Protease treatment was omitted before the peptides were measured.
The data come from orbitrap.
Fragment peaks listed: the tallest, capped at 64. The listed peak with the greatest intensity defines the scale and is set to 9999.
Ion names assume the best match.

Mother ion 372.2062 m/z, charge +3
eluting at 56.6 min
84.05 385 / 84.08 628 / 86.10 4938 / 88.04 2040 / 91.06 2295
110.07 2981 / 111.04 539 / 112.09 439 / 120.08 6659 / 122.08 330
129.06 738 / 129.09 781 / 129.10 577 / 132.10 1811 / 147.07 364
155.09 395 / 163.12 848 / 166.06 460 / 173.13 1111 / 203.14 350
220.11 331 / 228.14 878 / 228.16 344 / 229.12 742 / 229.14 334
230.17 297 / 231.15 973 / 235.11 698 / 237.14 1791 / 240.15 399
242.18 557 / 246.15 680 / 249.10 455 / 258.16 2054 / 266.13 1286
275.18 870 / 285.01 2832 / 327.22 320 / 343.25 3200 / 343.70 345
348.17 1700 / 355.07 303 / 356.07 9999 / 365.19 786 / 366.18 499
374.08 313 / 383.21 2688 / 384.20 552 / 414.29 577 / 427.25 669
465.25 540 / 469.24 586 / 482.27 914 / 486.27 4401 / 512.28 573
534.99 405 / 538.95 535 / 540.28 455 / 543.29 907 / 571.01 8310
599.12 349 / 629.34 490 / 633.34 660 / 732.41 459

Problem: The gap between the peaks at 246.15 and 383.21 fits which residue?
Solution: The distance between the peaks is 137.06, which fits the residue mass of histidine (H), 137.06.

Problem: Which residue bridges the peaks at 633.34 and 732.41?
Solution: The gap amounts to 99.07; the matching residue is valine (V) at residue mass 99.07.

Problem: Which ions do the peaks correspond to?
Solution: 84.05 imm(Q-NH3), 86.10 imm(L/I), 88.04 imm(D), 110.07 imm(H), 112.09 imm(R-NH3), 120.08 imm(F), 228.14 y2-H2O, 229.12 y2-NH3, 230.17 a2, 240.15 b2-H2O, 246.15 y2, 258.16 b2, 343.25 a3, 365.19 y3-H2O, 383.21 y3, 384.20 int FVH, 465.25 y4-NH3, 469.24 b4-NH3, 482.27 y4, 486.27 b4, 629.34 y5, 633.34 b5, 732.41 b6

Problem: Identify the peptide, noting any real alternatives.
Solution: RTIDFVHQV
ID confidence: 0.99

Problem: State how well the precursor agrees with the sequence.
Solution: Calculated m/z: 372.2050; error: +3.3 ppm.

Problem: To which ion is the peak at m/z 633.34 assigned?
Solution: m/z 633.34 corresponds to b5, i.e. the first 5 residues (RTIDF), charge 1+.